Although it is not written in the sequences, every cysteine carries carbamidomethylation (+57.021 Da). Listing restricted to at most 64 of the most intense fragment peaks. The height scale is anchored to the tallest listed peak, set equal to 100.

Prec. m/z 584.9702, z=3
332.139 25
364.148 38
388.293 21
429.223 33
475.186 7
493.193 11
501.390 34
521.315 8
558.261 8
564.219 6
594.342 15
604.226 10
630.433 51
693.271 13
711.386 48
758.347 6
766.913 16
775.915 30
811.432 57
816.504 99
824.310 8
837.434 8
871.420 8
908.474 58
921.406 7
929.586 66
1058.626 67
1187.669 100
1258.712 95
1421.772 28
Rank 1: MAEYAEELWELLKK (confidence 99%)
Modifications: none
Monoisotopic mass: 1751.8804 Da
Matched intensity: 72%
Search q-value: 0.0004
Measured neutral mass: 1751.889 Da
Stretches of unproven order: W9-L11, L12-K14
Explained peaks: 364.148: AEY internal, 388.293: y(3), 493.193: EYAE internal, 558.261: EELW internal, 594.342: y(9)^2+, 711.386: y(11)^2+, 766.913: y(12)-18^2+, 775.915: y(12)^2+, 811.432: y(13)^2+, 816.504: y(6), 824.310: b(7), 929.586: y(7), 1058.626: y(8), 1187.669: y(9), 1258.712: y(10), 1421.772: y(11)

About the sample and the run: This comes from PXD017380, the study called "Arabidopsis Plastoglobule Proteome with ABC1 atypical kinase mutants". The sample is from Arabidopsis thaliana. Experimental condition: strain: Col-0; time: 2.5 weeks growth; medium: soil, 16 hour photoperiod. Digestion protease: trypsin. Run on Q Exactive.